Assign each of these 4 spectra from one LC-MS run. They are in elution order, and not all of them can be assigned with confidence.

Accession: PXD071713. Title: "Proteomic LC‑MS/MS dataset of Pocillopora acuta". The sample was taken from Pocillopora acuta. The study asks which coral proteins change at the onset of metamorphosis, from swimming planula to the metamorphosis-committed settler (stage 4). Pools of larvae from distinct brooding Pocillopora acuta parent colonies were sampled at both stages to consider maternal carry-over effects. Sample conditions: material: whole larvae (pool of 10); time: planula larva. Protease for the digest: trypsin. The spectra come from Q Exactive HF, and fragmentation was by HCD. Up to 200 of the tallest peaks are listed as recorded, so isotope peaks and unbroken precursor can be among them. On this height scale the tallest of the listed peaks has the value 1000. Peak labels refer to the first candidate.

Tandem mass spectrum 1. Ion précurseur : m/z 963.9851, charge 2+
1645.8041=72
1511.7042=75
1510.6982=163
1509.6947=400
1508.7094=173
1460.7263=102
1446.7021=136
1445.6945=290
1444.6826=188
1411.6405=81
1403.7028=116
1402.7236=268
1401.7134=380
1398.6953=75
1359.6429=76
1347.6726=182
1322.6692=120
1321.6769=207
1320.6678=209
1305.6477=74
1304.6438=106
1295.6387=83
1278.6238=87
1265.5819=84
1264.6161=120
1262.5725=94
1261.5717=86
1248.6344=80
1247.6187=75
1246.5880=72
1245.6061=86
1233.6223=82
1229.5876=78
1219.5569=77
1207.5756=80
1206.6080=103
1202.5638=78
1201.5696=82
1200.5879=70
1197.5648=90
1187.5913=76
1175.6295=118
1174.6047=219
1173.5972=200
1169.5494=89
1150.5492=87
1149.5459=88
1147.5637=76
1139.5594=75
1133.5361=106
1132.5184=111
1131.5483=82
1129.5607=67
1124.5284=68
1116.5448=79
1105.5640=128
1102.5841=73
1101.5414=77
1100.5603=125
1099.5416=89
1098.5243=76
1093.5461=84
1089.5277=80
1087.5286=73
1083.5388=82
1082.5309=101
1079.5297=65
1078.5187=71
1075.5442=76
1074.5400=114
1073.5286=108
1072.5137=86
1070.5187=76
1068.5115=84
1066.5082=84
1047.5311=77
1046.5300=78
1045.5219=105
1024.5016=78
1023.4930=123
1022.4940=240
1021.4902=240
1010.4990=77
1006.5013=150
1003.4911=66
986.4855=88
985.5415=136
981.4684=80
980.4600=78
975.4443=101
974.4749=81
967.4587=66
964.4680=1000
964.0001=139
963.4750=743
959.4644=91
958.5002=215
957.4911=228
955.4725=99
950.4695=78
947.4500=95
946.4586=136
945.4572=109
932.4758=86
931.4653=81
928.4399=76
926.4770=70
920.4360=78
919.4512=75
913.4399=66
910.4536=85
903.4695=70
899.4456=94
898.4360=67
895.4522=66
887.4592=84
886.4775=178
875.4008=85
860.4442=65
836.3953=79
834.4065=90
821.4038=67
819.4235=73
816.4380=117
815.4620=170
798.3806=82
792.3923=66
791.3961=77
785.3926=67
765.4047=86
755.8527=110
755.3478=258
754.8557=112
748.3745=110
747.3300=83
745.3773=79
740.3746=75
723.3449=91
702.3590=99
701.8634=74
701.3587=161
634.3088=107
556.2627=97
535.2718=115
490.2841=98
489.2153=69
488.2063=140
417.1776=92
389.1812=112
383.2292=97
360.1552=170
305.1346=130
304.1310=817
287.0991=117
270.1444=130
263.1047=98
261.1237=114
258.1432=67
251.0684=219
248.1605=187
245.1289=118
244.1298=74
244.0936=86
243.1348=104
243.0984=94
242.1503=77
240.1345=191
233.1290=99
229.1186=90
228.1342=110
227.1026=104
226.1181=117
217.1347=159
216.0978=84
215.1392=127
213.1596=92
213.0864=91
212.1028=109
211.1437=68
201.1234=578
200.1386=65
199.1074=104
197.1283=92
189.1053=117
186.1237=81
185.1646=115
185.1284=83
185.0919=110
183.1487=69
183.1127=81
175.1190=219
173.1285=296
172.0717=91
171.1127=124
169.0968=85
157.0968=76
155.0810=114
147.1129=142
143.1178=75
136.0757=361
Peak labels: y1 +K at 147.11, y2 +T at 248.16, y4 +LE at 490.28, y11 at 1173.60, y12 +F at 1320.67, y15++ +SM[+15.9949]I at 834.41, b2 +GL at 171.11, b3 +S at 258.14, b12 at 1207.58, y10-NH3 at 1099.54, b3-H2O at 240.13, a2 at 143.12, y11 M+1 at 1174.60, y12 M+1 at 1321.68, y12 M+2 at 1322.67
Matches:
  GLSSM[+15.9949]IFGAETPEVLETK via the M+2 peak	favoured

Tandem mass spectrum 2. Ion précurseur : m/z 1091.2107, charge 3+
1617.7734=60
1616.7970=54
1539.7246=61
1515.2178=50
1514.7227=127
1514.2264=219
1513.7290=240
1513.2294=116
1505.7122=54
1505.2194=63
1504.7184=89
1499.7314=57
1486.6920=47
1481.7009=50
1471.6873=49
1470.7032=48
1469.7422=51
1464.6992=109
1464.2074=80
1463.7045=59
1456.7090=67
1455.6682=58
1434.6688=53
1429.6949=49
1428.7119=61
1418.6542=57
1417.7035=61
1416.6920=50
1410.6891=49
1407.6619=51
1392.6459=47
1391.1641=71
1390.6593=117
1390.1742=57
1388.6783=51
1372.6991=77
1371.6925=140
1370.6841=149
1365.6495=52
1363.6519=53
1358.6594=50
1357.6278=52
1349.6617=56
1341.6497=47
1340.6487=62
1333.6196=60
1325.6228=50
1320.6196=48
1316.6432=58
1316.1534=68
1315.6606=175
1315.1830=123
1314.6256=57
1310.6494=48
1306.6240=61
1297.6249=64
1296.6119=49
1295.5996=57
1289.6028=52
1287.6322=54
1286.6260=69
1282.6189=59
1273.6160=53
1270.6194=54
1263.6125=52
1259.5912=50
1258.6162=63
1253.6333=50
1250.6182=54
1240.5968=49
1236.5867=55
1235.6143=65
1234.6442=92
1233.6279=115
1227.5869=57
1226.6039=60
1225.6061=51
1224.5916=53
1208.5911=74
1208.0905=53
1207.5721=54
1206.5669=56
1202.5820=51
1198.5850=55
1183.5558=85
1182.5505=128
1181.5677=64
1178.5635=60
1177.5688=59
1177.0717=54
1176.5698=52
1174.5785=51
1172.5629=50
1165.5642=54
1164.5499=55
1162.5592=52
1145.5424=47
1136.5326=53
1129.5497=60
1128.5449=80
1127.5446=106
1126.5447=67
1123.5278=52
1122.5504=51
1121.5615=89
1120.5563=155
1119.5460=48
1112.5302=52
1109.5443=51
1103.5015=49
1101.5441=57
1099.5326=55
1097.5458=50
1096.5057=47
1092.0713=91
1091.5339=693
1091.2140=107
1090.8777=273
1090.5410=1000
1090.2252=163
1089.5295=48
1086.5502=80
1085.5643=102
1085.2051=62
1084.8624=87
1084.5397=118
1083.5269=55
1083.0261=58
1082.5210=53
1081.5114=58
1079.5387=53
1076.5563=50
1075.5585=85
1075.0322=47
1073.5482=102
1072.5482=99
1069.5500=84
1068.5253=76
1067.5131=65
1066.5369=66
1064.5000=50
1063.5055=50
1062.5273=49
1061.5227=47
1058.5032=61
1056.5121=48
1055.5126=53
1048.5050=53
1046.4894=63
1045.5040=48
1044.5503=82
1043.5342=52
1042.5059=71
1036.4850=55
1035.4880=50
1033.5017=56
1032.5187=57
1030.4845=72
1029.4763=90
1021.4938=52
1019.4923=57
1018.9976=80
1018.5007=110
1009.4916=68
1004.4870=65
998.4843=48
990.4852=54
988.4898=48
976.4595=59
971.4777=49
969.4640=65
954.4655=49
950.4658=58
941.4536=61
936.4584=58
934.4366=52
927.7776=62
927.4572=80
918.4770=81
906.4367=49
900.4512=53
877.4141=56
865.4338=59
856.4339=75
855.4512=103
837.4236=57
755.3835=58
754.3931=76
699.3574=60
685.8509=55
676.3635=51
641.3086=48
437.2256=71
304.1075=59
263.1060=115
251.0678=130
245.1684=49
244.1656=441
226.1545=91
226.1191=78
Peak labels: y2 +PK at 244.17, y6 at 676.36, y8 +IE at 918.48, y9 +D at 1033.50, y10 +S at 1120.56, y11 +I at 1233.63, y12 +H at 1370.68, y12++ at 685.85, y13 +V at 1469.74, y14 +F at 1616.80, y20++ at 1101.54, y26++ at 1416.69, y27+++ +H at 990.49, y28++ +G at 1513.73, b4 at 437.23, b6 +GF at 641.31, b7 +I at 754.39, b8 +T at 855.45, b10 +PD at 1067.51, b11 +D at 1182.55, b15 at 1539.72, b17++ +IF at 900.45, b19++ +VH at 1018.50, b20++ +I at 1075.03, b25++ at 1325.62, b26++ +E at 1390.17, b27++ +F at 1463.70, b28++ +V at 1513.23, y2-H2O at 226.15, y10-NH3 at 1103.50, y22-H2O++ at 1198.59, b2-NH3 at 226.12, b8-H2O at 837.42, b11-H2O at 1164.55, b14-NH3 at 1407.66, b18-NH3++ at 941.45, b19-H2O++ at 1009.49, b20-NH3++ at 1066.54, b21-H2O++ at 1109.54, b28-NH3++ at 1504.72, p-NH3+++ at 1084.54, y2 M+1 at 245.17, b19++ M+1 at 1019.00, b19++ M+2 at 1019.49, b10 M+1 at 1068.53, y10 M+1 at 1121.56, b11 M+1 at 1183.56, y12 M+1 at 1371.69, y12 M+2 at 1372.70, b27++ M+1 at 1464.21, b27++ M+2 at 1464.70, b28-NH3++ M+1 at 1505.22, b28-NH3++ M+2 at 1505.71, y28++ M+1 at 1514.23, y28++ M+2 at 1514.72, y28++ M+3 at 1515.22
Matches:
  NKGHGFITPDDGGKDIFVHISDIEGEFVPK via the M+3 peak	secure
Modified residues: none; Elemental formula: C148H222N38O46; Theoretical neutral mass: 3267.6200 Da; Cleavages seen: 21 of 29; Protein match: CSD domain-containing protein (pdam_00004525, A0A3M6V2E1)

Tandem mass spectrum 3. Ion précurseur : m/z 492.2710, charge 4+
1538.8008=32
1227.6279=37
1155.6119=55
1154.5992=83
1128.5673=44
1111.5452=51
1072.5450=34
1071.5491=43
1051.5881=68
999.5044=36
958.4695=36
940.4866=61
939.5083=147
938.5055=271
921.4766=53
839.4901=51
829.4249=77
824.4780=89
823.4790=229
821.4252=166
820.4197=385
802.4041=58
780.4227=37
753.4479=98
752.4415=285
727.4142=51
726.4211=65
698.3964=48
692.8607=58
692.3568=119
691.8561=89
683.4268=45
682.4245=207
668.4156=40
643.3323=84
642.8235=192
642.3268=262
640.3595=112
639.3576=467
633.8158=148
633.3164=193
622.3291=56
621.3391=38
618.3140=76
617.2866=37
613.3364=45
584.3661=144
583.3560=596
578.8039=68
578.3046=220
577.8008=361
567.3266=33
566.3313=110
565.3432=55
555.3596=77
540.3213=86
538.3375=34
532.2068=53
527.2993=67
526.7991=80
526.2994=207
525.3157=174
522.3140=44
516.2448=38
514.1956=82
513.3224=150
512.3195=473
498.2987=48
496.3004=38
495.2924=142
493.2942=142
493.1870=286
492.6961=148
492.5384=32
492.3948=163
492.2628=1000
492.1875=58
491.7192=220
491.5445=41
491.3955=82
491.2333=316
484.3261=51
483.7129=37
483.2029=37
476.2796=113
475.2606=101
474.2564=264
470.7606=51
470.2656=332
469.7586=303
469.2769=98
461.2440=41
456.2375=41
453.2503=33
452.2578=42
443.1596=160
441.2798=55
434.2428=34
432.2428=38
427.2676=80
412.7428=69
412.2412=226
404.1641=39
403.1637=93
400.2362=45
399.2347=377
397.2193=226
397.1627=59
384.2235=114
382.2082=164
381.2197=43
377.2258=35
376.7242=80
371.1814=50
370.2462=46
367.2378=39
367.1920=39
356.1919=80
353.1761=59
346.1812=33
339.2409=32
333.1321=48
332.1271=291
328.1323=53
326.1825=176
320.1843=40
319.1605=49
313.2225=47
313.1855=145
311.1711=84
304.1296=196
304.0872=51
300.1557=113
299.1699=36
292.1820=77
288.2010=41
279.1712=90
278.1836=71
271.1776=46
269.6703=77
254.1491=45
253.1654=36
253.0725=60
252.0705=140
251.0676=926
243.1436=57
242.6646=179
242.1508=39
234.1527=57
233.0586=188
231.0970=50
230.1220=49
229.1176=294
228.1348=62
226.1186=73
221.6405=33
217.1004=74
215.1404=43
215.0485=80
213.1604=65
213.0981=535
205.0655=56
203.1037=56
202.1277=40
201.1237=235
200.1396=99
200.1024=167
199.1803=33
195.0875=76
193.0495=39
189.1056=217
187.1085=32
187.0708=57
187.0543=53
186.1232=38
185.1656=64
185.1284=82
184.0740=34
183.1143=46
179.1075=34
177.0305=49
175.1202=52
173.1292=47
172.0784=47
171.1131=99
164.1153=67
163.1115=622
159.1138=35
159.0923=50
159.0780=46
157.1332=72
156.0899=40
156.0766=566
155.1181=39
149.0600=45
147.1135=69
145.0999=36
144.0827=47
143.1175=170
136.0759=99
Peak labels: y1 +H at 156.08, y2 +G at 213.10, y3 +L at 326.18, y4 +A at 397.22, y5 +K at 525.32, y6 +N at 639.36, y6++ at 320.18, y7 +L at 752.44, y7++ at 376.72, y8 +A at 823.48, y8++ at 412.24, y9 +D at 938.51, y9++ at 469.76, y10 +L at 1051.59, y10++ at 526.30, y11 +C at 1154.60, y11++ at 577.80, y12++ +E at 642.33, y13++ +V at 691.86, b2 +AK at 200.14, b3 +A at 271.18, b4 +Q at 399.23, b5 +I at 512.32, b6 +A at 583.36, b6++ at 292.18, b7 +V at 682.42, y2-H2O at 195.09, y6-NH3 at 622.33, y9-NH3 at 921.48, y9-NH3++ at 461.24, y12-H2O++ at 633.32, b2-NH3 at 183.11, b3-H2O at 253.17, b3-NH3 at 254.15, b4-NH3 at 382.21, b5-NH3 at 495.29, b6-H2O at 565.34, b6-NH3 at 566.33, a5 at 484.33, a6 at 555.36, internal-AV-CO at 143.12, internal-IA-CO at 157.13, internal-DA-CO at 159.08, internal-AV at 171.11, internal-IA at 185.13, internal-DA at 187.07, internal-CL-CO at 189.11, internal-AQ at 200.10, internal-VE-CO at 201.12, internal-EC-CO at 205.07, internal-EC-H2O at 215.05, internal-CL at 217.10, internal-LN at 228.13, internal-VE at 229.12, internal-EC at 233.06, internal-QI at 242.15, internal-NK at 243.14, internal-ALN at 299.17, internal-AVE at 300.16, internal-AQI at 313.19, internal-KAL at 313.22, internal-VEC at 332.13, internal-KALG at 370.25, internal-AQIA at 384.22, internal-AVEC at 403.16, internal-ALNK at 427.27, internal-KAQI at 441.28, internal-VE-CO M+1 at 202.13, internal-VE M+1 at 230.12, internal-VEC M+1 at 333.13, y7++ M+1 at 377.23, b4 M+1 at 400.24, internal-AVEC M+1 at 404.16, y8++ M+1 at 412.74, b5-NH3 M+1 at 496.30, b5 M+1 at 513.32, y10++ M+1 at 526.80, y10++ M+2 at 527.30, y11++ M+1 at 578.30, y11++ M+2 at 578.80, y12-H2O++ M+1 at 633.82, y6 M+1 at 640.36, y12++ M+1 at 642.82, b7 M+1 at 683.43, y13++ M+1 at 692.36, y13++ M+2 at 692.86, y7 M+1 at 753.45, y8 M+1 at 824.48, y9 M+1 at 939.51, y11 M+1 at 1155.61
Matches:
  AKAQIAVECLDALNKALGH via the M+1 peak	probable

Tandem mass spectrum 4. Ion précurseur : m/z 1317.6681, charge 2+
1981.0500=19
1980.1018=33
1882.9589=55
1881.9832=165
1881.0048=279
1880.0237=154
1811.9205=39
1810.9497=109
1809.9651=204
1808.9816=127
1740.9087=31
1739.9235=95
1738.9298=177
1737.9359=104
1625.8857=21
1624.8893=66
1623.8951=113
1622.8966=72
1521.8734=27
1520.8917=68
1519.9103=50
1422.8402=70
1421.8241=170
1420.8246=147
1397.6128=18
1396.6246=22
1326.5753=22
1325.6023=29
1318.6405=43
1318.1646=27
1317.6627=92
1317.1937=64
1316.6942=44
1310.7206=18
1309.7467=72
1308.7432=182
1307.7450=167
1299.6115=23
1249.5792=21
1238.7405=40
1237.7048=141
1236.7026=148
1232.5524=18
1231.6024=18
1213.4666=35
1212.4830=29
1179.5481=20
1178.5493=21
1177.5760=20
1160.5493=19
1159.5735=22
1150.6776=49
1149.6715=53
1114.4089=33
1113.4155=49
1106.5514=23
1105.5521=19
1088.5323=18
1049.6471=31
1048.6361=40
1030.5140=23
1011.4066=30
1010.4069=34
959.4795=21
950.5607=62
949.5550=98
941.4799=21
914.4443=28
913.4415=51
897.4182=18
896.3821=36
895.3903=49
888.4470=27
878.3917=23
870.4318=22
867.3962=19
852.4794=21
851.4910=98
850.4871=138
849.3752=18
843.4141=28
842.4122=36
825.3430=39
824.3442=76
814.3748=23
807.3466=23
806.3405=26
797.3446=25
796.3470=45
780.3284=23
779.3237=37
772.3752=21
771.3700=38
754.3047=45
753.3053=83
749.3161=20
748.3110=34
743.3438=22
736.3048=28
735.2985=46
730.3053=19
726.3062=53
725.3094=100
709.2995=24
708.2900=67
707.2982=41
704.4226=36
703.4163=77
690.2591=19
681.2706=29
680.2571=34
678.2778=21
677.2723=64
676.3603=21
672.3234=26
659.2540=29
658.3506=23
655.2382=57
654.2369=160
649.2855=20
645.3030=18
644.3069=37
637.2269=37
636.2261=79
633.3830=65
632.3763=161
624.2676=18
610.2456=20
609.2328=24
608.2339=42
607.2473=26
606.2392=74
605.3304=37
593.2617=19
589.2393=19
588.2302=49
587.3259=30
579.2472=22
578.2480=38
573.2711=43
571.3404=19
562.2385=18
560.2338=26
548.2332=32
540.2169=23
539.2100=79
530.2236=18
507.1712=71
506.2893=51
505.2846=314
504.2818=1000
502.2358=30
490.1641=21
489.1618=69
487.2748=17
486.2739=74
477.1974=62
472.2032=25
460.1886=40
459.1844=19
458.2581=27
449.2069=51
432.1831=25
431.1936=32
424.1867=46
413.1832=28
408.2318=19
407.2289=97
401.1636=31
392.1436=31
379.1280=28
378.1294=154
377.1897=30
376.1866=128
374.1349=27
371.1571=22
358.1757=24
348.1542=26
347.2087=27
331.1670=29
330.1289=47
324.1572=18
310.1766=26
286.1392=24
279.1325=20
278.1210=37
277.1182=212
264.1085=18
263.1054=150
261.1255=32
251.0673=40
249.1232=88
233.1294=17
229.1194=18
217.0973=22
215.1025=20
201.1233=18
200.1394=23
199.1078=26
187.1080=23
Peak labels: y2 +YK at 310.18, y3 +P at 407.23, y4 +P at 504.28, y5 +K at 632.38, y6 +A at 703.42, y7 +F at 850.49, y8 +V at 949.56, y9 +V at 1048.64, y10 +T at 1149.67, y11 +S at 1236.70, y12 +A at 1307.75, y13 +L at 1420.82, y14 +V at 1519.91, y15 +C at 1622.90, y16 +D at 1737.94, y17 +A at 1808.98, y18 +A at 1880.02, b2 +FE at 277.12, b3 +F at 424.19, b4 +D at 539.21, b5 +D at 654.24, b6 +V at 753.31, b7 +A at 824.34, b8 +A at 895.39, b9 +D at 1010.41, b10 +C at 1113.42, b11 +V at 1212.48, b13 +LA at 1396.62, y4-H2O at 486.27, b5-H2O at 636.23, b6-H2O at 735.30, b7-H2O at 806.34, a2 at 249.12, a7 at 796.35, internal-DV-CO at 187.11, internal-AK at 200.14, internal-TV at 201.12, internal-DV at 215.10, internal-PY-CO at 233.13, internal-PY at 261.13, internal-FD at 263.11, internal-DVA at 286.14, internal-DDV at 330.13, internal-FAK at 347.21, internal-PPY at 358.18, internal-EFD-H2O at 374.13, internal-FDD at 378.13, internal-EFD at 392.14, internal-DCVL at 431.19, internal-FDDV at 477.20, internal-EFDD at 507.17, internal-FD M+1 at 264.11, b2 M+1 at 278.12, y3 M+1 at 408.23, y4-H2O M+1 at 487.27, y4 M+1 at 505.28, y4 M+2 at 506.29, b4 M+1 at 540.22, y5 M+1 at 633.38, b5-H2O M+1 at 637.23, b5 M+1 at 655.24, y6 M+1 at 704.42, b6-H2O M+1 at 736.30, b6 M+1 at 754.30, a7 M+1 at 797.34, b7-H2O M+1 at 807.35, b7 M+1 at 825.34, y7 M+1 at 851.49, y8 M+1 at 950.56, b9 M+1 at 1011.41, y9 M+1 at 1049.65, y10 M+1 at 1150.68, y11 M+1 at 1237.70, y12 M+1 at 1308.74, y12 M+2 at 1309.75, y13 M+1 at 1421.82, y15 M+1 at 1623.90, y15 M+2 at 1624.89, y15 M+3 at 1625.89, y16 M+1 at 1738.93, y16 M+2 at 1739.92
Matches:
  FEFDDVAADCVLASTVVFAKPPYK via the M+2 peak	probable
Protein match: Uncharacterized protein (pdam_00002946, A0A3M6U8U5)